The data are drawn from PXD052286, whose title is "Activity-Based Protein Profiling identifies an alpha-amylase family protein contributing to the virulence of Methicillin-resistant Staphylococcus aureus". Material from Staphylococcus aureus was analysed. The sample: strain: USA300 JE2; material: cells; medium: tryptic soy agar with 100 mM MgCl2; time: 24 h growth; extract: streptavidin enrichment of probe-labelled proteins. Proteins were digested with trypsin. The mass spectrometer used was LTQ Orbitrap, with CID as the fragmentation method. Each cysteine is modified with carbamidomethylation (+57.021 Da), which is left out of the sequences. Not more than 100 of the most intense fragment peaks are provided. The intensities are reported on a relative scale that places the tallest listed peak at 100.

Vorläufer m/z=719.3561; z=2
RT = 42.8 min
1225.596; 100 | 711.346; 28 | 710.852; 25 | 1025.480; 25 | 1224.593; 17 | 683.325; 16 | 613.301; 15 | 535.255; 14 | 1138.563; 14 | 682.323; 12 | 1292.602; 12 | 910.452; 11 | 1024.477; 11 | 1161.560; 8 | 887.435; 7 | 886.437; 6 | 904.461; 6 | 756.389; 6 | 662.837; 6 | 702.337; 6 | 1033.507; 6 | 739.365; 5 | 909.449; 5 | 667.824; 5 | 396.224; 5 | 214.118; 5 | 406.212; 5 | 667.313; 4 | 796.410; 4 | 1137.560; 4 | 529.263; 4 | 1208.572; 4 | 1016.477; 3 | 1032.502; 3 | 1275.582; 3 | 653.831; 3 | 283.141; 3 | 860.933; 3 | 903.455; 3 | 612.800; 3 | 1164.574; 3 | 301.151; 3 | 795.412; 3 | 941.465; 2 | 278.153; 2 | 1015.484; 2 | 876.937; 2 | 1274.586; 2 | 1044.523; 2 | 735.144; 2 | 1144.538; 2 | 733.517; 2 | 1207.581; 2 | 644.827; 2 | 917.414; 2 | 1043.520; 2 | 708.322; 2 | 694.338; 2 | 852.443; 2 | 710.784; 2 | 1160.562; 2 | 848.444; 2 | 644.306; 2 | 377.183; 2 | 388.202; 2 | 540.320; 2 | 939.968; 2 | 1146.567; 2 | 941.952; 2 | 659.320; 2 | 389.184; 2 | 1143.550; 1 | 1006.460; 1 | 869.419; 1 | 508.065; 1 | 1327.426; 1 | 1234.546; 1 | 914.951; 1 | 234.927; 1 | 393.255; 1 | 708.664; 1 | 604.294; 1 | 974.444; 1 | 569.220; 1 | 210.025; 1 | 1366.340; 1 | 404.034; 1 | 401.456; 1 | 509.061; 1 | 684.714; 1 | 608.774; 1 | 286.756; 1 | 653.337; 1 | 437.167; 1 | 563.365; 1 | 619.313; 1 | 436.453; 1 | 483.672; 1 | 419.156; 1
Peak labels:
m/z 1224.593: y10
m/z 535.255: y4
m/z 682.323: y5
m/z 1024.477: y8
m/z 887.435: b8-NH3 13C
m/z 886.437: b8-NH3
m/z 756.389: b7
m/z 739.365: b7-NH3
m/z 909.449: y7
m/z 396.224: b4-H2O
m/z 214.118: b2
m/z 406.212: y3
m/z 1137.560: y9
m/z 529.263: b5
m/z 1032.502: b9
m/z 283.141: b3-H2O
m/z 903.455: b8
m/z 612.800: y10++
m/z 301.151: b3
m/z 795.412: y6
m/z 278.153: y2
m/z 1160.562: b10
m/z 388.202: y3-H2O
m/z 389.184: y3-NH3
m/z 1006.460: y8-H2O
Candidate peptides:
* NVSLDNLFEQMK (confidence 0.99)
Modifications: none
Theoretical neutral mass: 1436.6970 Da
Mass error: +0.5 ppm
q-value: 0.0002
Taxon: Staphylococcus aureus
Order not shown by the fragments: N1-V2, M11-K12